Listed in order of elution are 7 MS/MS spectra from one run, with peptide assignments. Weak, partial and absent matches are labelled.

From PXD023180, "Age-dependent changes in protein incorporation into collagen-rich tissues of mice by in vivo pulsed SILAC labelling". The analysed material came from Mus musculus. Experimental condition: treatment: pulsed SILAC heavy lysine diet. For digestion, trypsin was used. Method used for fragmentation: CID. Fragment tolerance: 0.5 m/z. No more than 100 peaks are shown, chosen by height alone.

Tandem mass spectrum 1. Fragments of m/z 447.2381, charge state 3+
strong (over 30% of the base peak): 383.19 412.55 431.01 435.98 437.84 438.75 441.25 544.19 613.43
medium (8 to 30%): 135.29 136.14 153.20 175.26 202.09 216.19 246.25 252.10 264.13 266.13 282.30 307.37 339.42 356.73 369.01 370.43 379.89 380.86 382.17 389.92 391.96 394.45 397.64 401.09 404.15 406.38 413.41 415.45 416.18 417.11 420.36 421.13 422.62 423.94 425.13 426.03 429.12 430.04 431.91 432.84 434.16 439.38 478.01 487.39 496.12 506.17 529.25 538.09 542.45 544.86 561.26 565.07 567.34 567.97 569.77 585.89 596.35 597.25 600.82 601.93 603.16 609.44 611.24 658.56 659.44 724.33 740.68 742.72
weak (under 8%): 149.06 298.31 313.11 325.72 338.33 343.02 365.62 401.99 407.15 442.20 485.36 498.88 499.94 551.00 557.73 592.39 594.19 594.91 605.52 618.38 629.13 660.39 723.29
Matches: {"NSQHK[Label:13C(6)]QDLTEK[Label:13C(6)]": "near certain, 98%"}
Theoretical neutral mass: 1338.6930 Da
Precursor error: -0.4 ppm
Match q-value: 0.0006
Peak annotations: y1 153.20 | y3 383.19 | y4 496.12 | y5 611.24 | y9(2+) 569.77 | y10(2+) 613.43 | b2 202.09 | b7(2+) 422.62 | b3-NH3 313.11 | precursor-H2O(3+) 441.25

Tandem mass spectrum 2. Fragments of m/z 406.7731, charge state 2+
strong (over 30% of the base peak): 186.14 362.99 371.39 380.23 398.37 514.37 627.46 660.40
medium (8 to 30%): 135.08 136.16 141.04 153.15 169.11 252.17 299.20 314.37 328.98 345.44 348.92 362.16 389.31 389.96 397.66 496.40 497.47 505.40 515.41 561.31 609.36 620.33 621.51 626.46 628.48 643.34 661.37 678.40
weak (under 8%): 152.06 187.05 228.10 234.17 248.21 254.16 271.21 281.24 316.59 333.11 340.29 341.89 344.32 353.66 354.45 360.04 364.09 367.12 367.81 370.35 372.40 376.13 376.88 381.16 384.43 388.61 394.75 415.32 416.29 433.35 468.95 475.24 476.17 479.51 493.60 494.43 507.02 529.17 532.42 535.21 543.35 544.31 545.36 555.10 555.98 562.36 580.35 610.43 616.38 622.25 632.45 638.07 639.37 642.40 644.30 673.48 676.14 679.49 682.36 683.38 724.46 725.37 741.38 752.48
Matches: {"ANLK[Label:13C(6)]QVK[Label:13C(6)]": "near certain, 99%"}
Theoretical neutral mass: 811.5318 Da
Precursor error: -0.2 ppm
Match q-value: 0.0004
Peak annotations: y1 153.15 | y2 252.17 | y3 380.23 | y4 514.37 | y5 627.46 | y5(2+) 314.37 | y6(2+) 371.39 | b2 186.14 | b3 299.20 | b4 433.35 | b5 561.31 | b6 660.40 | y1-H2O 135.08 | y2-H2O 234.17 | y4-H2O 496.40 | y6-NH3 724.46 | b2-NH3 169.11 | b4-H2O 415.32 | b4-NH3 416.29 | b5-H2O 543.35 | b5-NH3 544.31 | b6-H2O 642.40 | b6-NH3 643.34 | a3 271.21 | precursor-H2O(2+) 397.66 | y3 M+1 381.16 | y4 M+1 515.41 | b5-NH3 M+1 545.36 | b5 M+1 562.36 | y5 M+1 628.48 | b6-NH3 M+1 644.30 | b6 M+1 661.37 | y6-NH3 M+1 725.37

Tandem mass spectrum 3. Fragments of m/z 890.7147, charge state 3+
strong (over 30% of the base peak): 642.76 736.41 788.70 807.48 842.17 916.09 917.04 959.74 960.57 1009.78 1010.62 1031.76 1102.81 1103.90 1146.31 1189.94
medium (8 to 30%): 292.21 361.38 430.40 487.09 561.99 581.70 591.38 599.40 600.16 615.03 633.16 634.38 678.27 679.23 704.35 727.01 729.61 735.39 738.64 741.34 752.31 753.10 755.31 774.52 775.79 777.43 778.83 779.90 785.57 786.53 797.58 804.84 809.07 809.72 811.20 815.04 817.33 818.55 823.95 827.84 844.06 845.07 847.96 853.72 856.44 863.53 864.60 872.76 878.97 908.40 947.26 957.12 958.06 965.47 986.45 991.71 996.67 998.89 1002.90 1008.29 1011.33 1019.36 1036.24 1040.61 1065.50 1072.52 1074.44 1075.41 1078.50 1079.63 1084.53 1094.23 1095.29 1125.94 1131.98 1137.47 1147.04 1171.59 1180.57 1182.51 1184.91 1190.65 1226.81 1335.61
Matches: {"YGASSGQTSGC[Carbamidomethyl]GSGQSTRYGEQGSGSR isolated at M+1": "near certain, 99%"}
Theoretical neutral mass: 2668.1168 Da
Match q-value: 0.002
Peak annotations: y6 591.38 | y8 777.43 | y12(2+) 642.76 | y16(2+) 807.48 | y18(2+) 916.09 | y19(2+) 959.74 | y20(2+) 1009.78 | y22(2+) 1102.81 | y23(2+) 1146.31 | y24(2+) 1189.94 | b3 292.21 | b8 752.31 | y10-H2O 1078.50 | y11-NH3 or y24-H2O(2+) 1180.57 | y10-H2O M+1 1079.63

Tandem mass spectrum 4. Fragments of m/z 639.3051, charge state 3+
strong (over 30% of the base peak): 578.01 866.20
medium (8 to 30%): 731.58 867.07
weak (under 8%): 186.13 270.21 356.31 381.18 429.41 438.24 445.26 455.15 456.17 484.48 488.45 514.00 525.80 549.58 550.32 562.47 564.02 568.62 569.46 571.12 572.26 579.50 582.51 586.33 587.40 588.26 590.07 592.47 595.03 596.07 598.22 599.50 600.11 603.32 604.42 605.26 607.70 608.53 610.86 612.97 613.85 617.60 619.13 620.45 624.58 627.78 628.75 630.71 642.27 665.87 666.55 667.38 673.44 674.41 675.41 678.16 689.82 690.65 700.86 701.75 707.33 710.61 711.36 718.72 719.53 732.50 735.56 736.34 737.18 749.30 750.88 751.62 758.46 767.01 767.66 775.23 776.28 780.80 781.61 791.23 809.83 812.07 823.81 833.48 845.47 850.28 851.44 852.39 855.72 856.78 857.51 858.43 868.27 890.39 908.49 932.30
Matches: {"GQP[Oxidation]GVMGFP[Oxidation]GPKGNDGAP[Oxidation]GK": "long shot, 35%"}
Peak annotations: y14(2+) 665.87 | y15(2+) 731.58 | y18(2+) 866.20 | y18(3+) 578.01 | b5 455.15 | b6 586.33 | b15(2+) 736.34 | b13-H2O(2+) 612.97 | b5 M+1 456.17 | b6 M+1 587.40

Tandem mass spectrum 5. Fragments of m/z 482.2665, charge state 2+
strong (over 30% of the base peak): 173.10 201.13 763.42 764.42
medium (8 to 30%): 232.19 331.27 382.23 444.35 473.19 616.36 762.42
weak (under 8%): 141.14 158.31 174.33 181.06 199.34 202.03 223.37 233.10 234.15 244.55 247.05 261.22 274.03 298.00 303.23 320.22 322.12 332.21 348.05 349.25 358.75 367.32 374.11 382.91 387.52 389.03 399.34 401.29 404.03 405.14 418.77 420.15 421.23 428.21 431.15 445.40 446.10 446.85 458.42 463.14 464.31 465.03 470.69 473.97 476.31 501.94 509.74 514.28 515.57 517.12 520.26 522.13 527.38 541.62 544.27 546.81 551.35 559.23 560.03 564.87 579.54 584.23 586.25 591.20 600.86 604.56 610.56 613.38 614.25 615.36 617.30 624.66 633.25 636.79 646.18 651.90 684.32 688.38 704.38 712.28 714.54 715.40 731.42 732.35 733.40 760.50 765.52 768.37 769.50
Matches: {"SIFGN[Deamidated]LVGR": "near certain, 99%"}
Theoretical neutral mass: 962.5185 Da
Precursor error: -0.1 ppm
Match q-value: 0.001
Peak annotations: y2 232.19 | y3 331.27 | y4 444.35 | y6 616.36 | y7 763.42 | y7(2+) 382.23 | b2 201.13 | b5 520.26 | b6 633.25 | b7 732.35 | b6-H2O 615.36 | a2 173.10 | a7 704.38 | precursor-H2O(2+) 473.19 | y4 M+1 445.40 | y6 M+1 617.30 | y7 M+1 764.42

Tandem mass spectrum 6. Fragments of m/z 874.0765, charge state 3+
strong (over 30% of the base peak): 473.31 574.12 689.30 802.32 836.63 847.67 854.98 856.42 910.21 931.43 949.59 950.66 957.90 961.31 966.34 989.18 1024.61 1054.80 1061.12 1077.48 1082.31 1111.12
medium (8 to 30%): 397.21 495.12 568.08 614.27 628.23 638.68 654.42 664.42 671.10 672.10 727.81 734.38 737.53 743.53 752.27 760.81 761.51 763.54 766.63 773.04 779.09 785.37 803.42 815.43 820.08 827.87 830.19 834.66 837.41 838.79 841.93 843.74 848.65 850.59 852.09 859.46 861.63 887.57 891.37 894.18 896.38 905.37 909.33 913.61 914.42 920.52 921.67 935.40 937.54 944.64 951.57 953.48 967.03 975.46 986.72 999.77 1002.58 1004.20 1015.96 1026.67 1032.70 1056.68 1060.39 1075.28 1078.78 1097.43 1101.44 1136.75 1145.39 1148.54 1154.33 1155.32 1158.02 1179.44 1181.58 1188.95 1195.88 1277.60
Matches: {"ATAEQLK[Label:13C(6)]TVM[Oxidation]DDFAQFLDTC[Carbamidomethyl]C[Carbamidomethyl]K[Label:13C(6)]": "near certain, 99%"}
Theoretical neutral mass: 2619.2058 Da
Precursor error: +0.7 ppm
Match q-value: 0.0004
Peak annotations: y3 473.31 | y4 574.12 | y5 689.30 | y6 802.32 | y7 949.59 | y8 1077.48 | y9 1148.54 | y16(2+) 1004.20 | b6 614.27 | b15(2+) 836.63 | b16(2+) 910.21 | b17(2+) 966.34 | y12(2+) or b14-H2O(2+) 763.54 | y6 M+1 803.42 | y7 M+1 950.66

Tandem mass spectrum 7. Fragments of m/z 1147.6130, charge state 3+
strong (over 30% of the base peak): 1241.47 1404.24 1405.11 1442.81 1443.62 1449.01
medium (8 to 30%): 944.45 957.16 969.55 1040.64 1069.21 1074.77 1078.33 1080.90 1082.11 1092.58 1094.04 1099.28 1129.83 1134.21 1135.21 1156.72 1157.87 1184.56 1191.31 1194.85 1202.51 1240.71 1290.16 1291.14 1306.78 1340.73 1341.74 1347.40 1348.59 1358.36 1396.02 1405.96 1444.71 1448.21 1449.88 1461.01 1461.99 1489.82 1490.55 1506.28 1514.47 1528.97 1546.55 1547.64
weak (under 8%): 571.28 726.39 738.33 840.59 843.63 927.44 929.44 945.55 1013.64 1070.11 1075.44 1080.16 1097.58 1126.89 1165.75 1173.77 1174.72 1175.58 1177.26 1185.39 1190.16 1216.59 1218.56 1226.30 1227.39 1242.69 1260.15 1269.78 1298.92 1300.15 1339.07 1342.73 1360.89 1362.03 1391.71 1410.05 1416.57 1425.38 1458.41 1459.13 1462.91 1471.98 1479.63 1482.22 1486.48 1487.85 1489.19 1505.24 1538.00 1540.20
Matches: {"SDFNGLNNVLVIELGGNPLK[Label:13C(6)]NSGIENGAFQGLK[Label:13C(6)]": "near certain, 99%"}
Theoretical neutral mass: 3439.8138 Da
Precursor error: +1.0 ppm
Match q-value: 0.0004
Peak annotations: y7 726.39 | y8 840.59 | y9 969.55 | y13 1340.73 | y19(2+) 957.16 | y20(2+) 1013.64 | y21(2+) 1078.33 | y23(2+) 1184.56 | y24(2+) 1240.71 | y25(2+) 1290.16 | y26(2+) 1347.40 | y27(2+) 1404.24 | y28(2+) 1461.01 | y29(2+) 1489.82 | y30(2+) 1546.55 | b11 1173.77 | b14 1528.97 | b26(2+) 1358.36 | b9-NH3 944.45 | b21-H2O(2+) 1099.28 | b9-NH3 M+1 945.55 | b11 M+1 1174.72 | y13 M+1 1341.74